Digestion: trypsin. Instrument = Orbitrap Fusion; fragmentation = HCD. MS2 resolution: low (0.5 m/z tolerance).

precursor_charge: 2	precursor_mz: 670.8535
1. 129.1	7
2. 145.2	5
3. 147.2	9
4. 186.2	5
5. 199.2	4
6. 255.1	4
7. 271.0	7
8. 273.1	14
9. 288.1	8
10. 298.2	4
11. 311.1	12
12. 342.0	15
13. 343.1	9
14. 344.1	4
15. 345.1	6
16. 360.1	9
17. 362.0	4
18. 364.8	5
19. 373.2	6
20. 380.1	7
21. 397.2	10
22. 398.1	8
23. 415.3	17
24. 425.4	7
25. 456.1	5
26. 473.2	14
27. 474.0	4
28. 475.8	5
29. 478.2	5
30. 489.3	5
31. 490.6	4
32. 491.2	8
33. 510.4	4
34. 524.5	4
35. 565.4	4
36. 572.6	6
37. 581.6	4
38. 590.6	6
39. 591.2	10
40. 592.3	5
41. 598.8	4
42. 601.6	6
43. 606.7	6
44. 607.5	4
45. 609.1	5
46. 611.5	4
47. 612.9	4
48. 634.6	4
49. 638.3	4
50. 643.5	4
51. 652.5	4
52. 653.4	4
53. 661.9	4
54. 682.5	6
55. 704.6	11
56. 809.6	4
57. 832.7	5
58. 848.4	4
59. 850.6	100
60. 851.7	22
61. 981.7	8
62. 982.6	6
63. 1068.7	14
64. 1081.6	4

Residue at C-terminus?
K, that is, lysine.

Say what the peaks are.
129.1 y1-18, 145.2 b2, 147.2 y1, 255.1 b3-18, 273.1 b3, 342.0 y6(2+) or b4-18, 360.1 b4, 373.2 y3, 473.2 b5-18, 491.2 b5, 510.4 y4, 611.5 y5, 682.5 y6, 832.7 y8-18, 850.6 y8, 851.7 y8 13C, 981.7 y9, 982.6 y9 13C, 1068.7 y10, 1081.6 b11

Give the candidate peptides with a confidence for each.
SGQSMPAATHLIK [secure]

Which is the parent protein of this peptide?
UDP-glucose 4-epimerase (galE, A0AAX3WCP4), residues 181 to 193; the same sequence is also encoded elsewhere (other genes: 1).

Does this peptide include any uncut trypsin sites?
Missed sites: 0.